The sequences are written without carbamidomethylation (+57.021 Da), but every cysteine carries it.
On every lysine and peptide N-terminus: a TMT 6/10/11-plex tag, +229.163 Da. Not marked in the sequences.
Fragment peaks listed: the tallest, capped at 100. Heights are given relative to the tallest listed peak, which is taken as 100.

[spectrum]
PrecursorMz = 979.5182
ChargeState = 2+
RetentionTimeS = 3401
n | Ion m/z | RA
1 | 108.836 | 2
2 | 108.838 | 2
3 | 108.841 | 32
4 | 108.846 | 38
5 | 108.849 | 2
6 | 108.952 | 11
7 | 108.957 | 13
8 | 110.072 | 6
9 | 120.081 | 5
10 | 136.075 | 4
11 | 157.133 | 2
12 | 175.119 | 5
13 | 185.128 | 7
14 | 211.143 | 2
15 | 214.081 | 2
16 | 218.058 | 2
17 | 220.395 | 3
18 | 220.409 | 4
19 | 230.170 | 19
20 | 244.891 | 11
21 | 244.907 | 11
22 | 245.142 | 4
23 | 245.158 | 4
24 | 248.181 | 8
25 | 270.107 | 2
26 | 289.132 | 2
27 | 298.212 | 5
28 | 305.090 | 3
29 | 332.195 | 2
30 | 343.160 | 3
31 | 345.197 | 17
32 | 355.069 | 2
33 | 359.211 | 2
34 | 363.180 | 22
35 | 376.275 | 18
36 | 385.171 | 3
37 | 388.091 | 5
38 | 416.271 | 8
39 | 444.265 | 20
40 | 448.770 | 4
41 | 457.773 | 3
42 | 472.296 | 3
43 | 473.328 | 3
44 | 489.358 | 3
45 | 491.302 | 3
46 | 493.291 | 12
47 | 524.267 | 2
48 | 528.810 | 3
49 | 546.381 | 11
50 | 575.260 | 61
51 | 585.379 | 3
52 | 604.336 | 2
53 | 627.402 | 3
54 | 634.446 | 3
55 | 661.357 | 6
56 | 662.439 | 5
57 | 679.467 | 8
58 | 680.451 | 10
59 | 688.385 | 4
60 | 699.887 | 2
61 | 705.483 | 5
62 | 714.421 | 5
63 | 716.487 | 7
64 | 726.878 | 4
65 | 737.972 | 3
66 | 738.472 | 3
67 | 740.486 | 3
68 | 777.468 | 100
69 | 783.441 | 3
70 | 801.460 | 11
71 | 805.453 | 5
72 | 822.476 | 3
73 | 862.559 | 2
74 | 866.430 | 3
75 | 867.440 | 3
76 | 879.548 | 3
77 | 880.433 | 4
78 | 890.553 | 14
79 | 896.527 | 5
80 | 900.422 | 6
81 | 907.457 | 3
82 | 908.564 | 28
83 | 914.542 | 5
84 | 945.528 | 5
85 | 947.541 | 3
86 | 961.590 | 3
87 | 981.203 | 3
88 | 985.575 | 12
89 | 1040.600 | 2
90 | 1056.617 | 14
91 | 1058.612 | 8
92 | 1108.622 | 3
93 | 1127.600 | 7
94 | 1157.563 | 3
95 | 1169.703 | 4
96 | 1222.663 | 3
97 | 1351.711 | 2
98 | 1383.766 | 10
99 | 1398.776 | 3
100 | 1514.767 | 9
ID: DVPFLGSIPIDPDMGR
Estimated confidence: 99%
Close rivals: n/a
Explained intensity: 27% | Taxon: Oceanidesulfovibrio marinus | Peptide ends: one end was not made by the enzyme | Residues the ladder does not order: P3-F4, G6-S7, P9-D11, P12-D13, M14-G15
Ions assigned:
175.119	y1
363.180	y3
575.260	y5
900.422	y8
1157.563	y11
1514.767	y14
345.197	b1
444.265	b2
688.385	b4
801.460	b5
945.528	b7
1058.612	b8
1383.766	b11
1040.600	b8-H2O
416.271	a2
120.081	imm. F
230.170	cleaved tag

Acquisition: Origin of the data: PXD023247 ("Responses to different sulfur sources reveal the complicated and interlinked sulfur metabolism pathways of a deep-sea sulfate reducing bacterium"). The sample under study is from Oceanidesulfovibrio marinus. Experimental condition: run type: fraction series; strain: CS1; material: cells. Protease for the digest: trypsin. The instrument in this experiment was Q Exactive Plus; ions were fragmented by HCD.